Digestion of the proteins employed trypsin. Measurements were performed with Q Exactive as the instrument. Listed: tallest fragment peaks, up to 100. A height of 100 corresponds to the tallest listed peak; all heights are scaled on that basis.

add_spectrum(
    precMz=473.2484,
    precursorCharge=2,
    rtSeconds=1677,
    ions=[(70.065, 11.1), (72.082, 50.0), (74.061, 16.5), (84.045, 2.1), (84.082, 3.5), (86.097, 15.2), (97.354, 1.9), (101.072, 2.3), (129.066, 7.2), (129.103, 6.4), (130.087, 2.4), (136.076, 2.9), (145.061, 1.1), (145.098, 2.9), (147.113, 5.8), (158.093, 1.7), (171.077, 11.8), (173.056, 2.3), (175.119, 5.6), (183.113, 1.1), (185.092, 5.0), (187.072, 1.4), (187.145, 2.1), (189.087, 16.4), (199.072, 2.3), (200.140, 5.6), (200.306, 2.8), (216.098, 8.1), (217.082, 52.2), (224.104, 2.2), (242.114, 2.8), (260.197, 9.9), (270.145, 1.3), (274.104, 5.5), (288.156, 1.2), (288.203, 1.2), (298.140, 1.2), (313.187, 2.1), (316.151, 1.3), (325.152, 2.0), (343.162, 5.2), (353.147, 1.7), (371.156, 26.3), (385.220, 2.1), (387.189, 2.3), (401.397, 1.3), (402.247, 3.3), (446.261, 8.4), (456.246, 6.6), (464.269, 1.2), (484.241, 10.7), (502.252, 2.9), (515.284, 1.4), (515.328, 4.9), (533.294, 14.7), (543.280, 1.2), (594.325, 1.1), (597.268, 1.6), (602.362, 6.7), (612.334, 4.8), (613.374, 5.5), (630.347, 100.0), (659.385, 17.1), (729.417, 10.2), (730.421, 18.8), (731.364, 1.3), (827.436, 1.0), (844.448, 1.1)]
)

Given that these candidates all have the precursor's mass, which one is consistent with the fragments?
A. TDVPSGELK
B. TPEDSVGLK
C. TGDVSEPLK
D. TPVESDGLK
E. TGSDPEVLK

The peptide is TDVPSGELK (A). Counting the matched b and y ions gives 9 for A, 3 for B, 4 for C, 3 for D and 3 for E.

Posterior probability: 99%
Fragment assignments:
* 70.07 = immonium P
* 72.08 = immonium V
* 74.06 = a1+
* 84.05 = immonium E-H2O
* 84.08 = immonium K-NH3
* 86.10 = immonium L/I
* 129.10 = y1-H2O+
* 130.09 = y1-NH3+
* 145.06 = SG internal
* 147.11 = y1+
* 185.09 = PS internal
* 187.07 = GE internal
* 189.09 = a2+
* 199.07 = b2-H2O+
* 217.08 = b2+
* 224.10 = PSG-H2O internal
* 242.11 = PSG internal
* 260.20 = y2+
* 274.10 = SGE internal
* 288.16 = a3+
* 298.14 = b3-H2O+
* 316.15 = b3+
* 371.16 = PSGE internal
* 387.19 = SGEL internal
* 446.26 = y4+
* 484.24 = PSGEL internal
* 515.28 = y5-H2O+
* 533.29 = y5+
* 612.33 = y6-H2O+
* 630.35 = y6+
* 729.42 = y7+
* 844.45 = y8+